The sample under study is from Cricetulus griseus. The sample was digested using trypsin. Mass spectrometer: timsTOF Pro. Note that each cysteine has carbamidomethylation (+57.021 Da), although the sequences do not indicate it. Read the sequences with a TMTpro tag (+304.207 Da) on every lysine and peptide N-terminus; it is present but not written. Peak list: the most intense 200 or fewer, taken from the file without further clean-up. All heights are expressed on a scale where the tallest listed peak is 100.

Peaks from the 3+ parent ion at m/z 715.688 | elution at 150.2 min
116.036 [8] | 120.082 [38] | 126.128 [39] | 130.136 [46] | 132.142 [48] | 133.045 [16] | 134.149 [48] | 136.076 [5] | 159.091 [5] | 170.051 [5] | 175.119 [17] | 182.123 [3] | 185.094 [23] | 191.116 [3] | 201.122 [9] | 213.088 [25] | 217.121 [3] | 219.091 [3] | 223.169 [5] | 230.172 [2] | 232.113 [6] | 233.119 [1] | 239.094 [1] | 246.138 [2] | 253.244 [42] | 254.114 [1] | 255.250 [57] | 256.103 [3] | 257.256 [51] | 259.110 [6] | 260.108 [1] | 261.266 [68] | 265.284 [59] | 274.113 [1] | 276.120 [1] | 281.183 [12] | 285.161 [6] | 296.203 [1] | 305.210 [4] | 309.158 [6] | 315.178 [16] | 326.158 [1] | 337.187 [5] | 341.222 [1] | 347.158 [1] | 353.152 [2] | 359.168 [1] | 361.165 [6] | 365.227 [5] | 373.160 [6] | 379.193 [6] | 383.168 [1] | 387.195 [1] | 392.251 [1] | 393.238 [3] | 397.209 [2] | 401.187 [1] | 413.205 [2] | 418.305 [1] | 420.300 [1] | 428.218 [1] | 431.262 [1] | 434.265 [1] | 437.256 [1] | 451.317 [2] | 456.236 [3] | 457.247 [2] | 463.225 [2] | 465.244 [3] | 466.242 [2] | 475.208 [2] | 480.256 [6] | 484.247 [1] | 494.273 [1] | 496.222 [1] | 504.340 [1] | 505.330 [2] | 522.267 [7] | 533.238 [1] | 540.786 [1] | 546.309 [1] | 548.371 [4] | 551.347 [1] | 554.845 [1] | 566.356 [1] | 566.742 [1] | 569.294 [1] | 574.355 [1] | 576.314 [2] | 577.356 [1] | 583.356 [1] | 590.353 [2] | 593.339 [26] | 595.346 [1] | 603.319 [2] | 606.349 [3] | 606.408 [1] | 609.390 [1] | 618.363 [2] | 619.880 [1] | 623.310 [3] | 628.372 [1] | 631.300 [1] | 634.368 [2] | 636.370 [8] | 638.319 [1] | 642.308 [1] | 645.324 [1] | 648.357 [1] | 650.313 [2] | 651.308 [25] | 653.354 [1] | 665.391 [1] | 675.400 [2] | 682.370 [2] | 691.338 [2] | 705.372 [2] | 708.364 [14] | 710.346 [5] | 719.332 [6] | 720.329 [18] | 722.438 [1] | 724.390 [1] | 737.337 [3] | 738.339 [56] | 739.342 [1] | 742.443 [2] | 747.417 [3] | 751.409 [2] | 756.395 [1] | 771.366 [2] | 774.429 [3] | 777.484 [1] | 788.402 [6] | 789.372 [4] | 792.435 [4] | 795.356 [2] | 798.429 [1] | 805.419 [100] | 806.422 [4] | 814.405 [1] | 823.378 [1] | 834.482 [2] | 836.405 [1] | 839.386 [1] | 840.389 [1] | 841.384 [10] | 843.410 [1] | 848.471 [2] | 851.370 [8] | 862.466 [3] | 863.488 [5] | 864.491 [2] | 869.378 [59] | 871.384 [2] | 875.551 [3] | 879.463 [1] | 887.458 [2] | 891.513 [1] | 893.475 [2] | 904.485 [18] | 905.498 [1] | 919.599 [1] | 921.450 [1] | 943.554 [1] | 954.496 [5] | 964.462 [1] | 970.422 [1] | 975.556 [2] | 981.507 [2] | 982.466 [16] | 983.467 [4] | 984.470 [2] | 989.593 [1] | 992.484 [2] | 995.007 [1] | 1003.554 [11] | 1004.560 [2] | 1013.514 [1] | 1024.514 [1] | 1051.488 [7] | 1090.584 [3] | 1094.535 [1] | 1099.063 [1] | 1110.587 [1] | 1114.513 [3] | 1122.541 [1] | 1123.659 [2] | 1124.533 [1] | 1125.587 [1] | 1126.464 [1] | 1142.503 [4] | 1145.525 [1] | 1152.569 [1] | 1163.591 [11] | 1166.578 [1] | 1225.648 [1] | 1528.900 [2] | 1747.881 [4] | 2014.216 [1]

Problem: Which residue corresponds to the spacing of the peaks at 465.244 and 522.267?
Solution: Gap: 57.023 | Match: glycine (G) | Residue mass: 57.021

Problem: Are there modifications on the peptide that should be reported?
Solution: No modifications to list.

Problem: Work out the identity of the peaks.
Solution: y7 at 805.42, b5 at 869.38, b4 at 738.34, reporter at 134.15, reporter at 132.14, reporter at 130.14, reporter at 126.13, immonium F at 120.08, y5 at 593.34, PD internal at 213.09, b3 at 651.31, y8 at 904.49, b4-H2O at 720.33, y1 at 175.12, b6 at 982.47, y6 at 708.36, y9 at 1003.55, y10 at 1163.59, a5 at 841.38, IS internal at 201.12, b5-H2O at 851.37, b2 at 522.27, CV-CO internal at 232.11, y7-NH3 at 788.40, y4 at 480.26, a4 at 710.35, y7 isotope at 806.42, b6 isotope at 983.47, b7 at 1142.50, b1 at 465.24, a3 at 623.31, b6 2nd isotope at 984.47, PDIS internal at 413.21, y9 isotope at 1004.56, y5-NH3 at 576.31, y4-NH3 at 463.23, y8-NH3 at 887.46, y6-NH3 at 691.34, b4 isotope at 739.34, CV internal at 260.11, b6-H2O at 964.46, a2 at 494.27, CV-CO internal isotope at 233.12, a1 at 437.26

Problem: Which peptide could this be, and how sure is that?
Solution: CGESMLCVVPDISAFR
How sure: confident

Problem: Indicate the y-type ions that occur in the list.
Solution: y1, y4, y5, y6, y7, y8, y9 and y10.

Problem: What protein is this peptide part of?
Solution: Recombining binding protein suppressor of hairless (Rbpj, A0A8C2M9S4), residues 423 to 438.